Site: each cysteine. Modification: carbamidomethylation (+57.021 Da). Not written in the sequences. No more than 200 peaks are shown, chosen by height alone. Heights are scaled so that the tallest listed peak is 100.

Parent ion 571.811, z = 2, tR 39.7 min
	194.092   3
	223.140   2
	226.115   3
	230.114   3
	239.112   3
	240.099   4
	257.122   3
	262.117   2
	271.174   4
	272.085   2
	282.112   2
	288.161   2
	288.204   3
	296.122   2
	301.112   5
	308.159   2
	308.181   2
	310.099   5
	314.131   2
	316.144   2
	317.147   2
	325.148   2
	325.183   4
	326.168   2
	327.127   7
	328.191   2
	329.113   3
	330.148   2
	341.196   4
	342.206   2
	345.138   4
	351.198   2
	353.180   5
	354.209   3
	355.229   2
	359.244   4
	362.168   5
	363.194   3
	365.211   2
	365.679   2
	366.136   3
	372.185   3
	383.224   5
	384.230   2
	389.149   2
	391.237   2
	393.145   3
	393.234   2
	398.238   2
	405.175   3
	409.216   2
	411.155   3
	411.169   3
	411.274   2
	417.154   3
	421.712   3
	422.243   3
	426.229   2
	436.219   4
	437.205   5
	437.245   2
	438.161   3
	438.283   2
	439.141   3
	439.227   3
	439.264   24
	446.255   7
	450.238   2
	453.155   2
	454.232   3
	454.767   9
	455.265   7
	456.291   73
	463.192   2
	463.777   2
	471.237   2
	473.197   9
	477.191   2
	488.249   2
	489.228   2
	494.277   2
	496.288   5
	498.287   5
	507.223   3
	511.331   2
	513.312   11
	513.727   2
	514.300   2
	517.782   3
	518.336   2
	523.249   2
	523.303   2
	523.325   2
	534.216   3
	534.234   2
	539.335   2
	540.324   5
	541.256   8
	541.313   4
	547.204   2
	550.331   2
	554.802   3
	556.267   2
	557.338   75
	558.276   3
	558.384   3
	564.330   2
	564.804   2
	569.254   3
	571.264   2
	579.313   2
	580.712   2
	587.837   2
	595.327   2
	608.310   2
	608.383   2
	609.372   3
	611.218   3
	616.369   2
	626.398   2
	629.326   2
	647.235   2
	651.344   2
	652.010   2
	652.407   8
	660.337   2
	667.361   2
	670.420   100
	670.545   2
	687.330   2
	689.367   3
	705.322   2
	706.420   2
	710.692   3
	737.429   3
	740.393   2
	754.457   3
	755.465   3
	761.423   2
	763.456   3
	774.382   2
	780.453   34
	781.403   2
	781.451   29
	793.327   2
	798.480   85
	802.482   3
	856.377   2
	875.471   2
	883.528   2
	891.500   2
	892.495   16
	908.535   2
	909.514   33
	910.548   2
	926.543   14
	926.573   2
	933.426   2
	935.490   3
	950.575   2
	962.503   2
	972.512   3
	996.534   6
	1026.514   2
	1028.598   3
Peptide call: NTEQLTPAIR
ID confidence: high
Modified residues: none
Chemical formula: C48H83N15O17
Theoretical neutral mass: 1141.6091 Da
Neutral mass: 1141.607 Da
Matched peaks:
288.204 → y2
359.244 → y3
456.291 → y4
557.338 → y5
670.420 → y6
798.480 → y7
345.138 → b3
473.197 → b4
687.330 → b6
271.174 → y2-NH3
438.283 → y4-H2O
439.264 → y4-NH3
539.335 → y5-H2O
652.407 → y6-H2O
909.514 → y8-H2O
327.127 → b3-H2O
569.254 → b5-NH3
383.224 → LTPA internal
384.230 → LTPA internal isotope

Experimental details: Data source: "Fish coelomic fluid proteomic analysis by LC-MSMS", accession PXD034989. The proteins had been digested by trypsin. The peptides were measured on timsTOF Pro.